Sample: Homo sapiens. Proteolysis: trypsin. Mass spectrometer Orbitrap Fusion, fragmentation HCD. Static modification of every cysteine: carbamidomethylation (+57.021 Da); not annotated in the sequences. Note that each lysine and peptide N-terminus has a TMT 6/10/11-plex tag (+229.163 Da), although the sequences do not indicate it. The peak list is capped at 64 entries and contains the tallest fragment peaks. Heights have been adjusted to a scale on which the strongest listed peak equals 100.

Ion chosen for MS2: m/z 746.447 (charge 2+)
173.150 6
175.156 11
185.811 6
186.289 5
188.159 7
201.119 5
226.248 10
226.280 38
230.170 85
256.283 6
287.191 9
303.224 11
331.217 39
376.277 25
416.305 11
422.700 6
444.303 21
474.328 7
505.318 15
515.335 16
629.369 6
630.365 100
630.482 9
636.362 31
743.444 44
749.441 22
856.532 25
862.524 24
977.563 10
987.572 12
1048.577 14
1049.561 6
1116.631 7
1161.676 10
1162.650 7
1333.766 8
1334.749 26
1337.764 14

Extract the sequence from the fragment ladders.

At charge 2+, a precursor m/z of 746.447 gives a neutral mass of 1490.879 Da.

y ladder from the C-terminus, baseline water + proton = 19.018:
y1 376.277: +357.259 = K(+229.16)
y2 505.318: +129.041 = E
y3 636.362: +131.044 = M
y4 749.441: +113.079 = L/I
y5 862.524: +113.083 = L/I
y6 977.563: +115.039 = D
y8 1161.676: +184.113 = a gap, perhaps A + L/I
From the last y ion up to MH+: 330.21 = T with the terminal +229.16

b series, N-terminal end first, starting from the mass of a proton (1.007):
b1 331.217: +330.210 = T with the terminal +229.16
b2 444.303: +113.086 = L/I
b3 515.335: +71.032 = A
b4 630.365: +115.030 = D
b5 743.444: +113.079 = L/I
b6 856.532: +113.088 = L/I
b7 987.572: +131.040 = M
b8 1116.631: +129.059 = E
Beyond the last b ion, up to the whole peptide (MH+, less water): 357.25 = K(+229.16)

This spectrum was matched to TLADIIMEK, which has a computed mass of 1490.878 Da. The ladders do not distinguish L from I.

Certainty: 99%
Matched peaks: 630.365 b4, 230.170 cleaved tag, 743.444 b5, 331.217 b1, 636.362 y3, 856.532 b6, 376.277 y1, 862.524 y5, 749.441 y4, 444.303 b2, 515.335 b3, 505.318 y2, 1048.577 y7, 987.572 b7, 303.224 a1, 416.305 a2, 977.563 y6, 1161.676 y8, 1116.631 b8